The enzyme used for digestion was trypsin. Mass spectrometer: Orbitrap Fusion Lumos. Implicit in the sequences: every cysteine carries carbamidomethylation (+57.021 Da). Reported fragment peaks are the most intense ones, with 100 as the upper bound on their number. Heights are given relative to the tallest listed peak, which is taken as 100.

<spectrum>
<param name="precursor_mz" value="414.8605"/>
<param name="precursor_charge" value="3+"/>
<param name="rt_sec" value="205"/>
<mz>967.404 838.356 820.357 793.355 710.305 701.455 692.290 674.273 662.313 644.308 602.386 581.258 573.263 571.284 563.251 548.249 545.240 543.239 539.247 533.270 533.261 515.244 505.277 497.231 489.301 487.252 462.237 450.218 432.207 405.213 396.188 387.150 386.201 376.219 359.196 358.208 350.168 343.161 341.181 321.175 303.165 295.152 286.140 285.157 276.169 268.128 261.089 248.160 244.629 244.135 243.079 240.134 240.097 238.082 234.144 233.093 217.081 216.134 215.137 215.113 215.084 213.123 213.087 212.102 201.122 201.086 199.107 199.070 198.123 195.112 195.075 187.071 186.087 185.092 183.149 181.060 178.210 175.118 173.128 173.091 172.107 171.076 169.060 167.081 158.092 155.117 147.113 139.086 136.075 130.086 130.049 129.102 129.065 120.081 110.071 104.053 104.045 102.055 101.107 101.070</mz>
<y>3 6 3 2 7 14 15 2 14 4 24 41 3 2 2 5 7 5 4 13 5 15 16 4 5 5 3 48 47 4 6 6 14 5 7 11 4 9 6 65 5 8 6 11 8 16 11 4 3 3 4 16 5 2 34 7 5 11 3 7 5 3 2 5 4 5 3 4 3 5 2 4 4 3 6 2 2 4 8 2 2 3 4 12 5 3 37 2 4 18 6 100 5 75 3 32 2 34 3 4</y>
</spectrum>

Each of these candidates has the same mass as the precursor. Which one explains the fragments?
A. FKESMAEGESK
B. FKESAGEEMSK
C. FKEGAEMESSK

C fits best.

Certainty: 0.99
Peak labels: 101.070 GA-CO internal, 101.107 imm(K), 102.055 imm(E), 104.053 imm(M), 120.081 imm(F), 129.065 GA internal, 129.102 y1-H2O, 130.086 y1-NH3, 147.113 y1, 169.060 EG-H2O internal, 173.091 AE-CO internal, 187.071 EG internal, 199.070 ES-H2O internal, 201.086 AE internal, 216.134 y2-H2O, 217.081 ES internal, 233.093 EM-CO internal, 234.144 y2, 243.079 EM-H2O internal, 261.089 EM internal, 276.169 b2, 303.165 y3-H2O, 321.175 y3, 386.201 KEGA internal, 387.150 EGAE internal, 405.213 b3, 432.207 y4-H2O, 450.218 y4, 462.237 b4, 505.277 a5, 533.270 b5, 539.247 y10-H2O++, 548.249 y10++, 563.251 y5-H2O, 581.258 y5, 644.308 b6-H2O, 662.313 b6, 692.290 y6-H2O, 710.305 y6, 793.355 b7, 820.357 y8-H2O, 838.356 y8, 967.404 y9